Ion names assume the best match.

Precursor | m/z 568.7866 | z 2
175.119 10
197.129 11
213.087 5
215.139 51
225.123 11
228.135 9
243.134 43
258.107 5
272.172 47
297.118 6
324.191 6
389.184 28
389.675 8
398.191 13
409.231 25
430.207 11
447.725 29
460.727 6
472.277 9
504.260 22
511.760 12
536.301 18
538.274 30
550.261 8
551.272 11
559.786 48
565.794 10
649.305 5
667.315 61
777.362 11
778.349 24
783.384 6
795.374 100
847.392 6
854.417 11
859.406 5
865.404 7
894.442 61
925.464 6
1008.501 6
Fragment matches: y1 (175.119) | a2 (215.139) | b2-18 (225.123) | internal VQ (228.135) | b2 (243.134) | internal QE (258.107) | y2 (272.172) | b3-18 (324.191) | y6-18^2+ (389.184) | y6-17^2+ (389.675) | y6^2+ (398.191) | y3 (409.231) | y7^2+ (447.725) | y4 (538.274) | precursor-18^2+ (559.786) | y5-18 (649.305) | y5 (667.315) | y6-18 (777.362) | y6-17 (778.349) | y6 (795.374) | b7-18 (847.392) | b7 (865.404) | y7 (894.442)
Match: ELVQEEHPR (confidence 0.99)
Modified residues: none
Molecular formula: C48H77N15O17
Calculated monoisotopic mass: 1135.5622 Da
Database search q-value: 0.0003
Neutral mass: 1135.559 Da

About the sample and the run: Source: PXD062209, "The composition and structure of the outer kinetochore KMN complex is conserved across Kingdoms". The sample was taken from Arabidopsis thaliana. Peptides were generated by digestion with trypsin. Recorded on Q Exactive.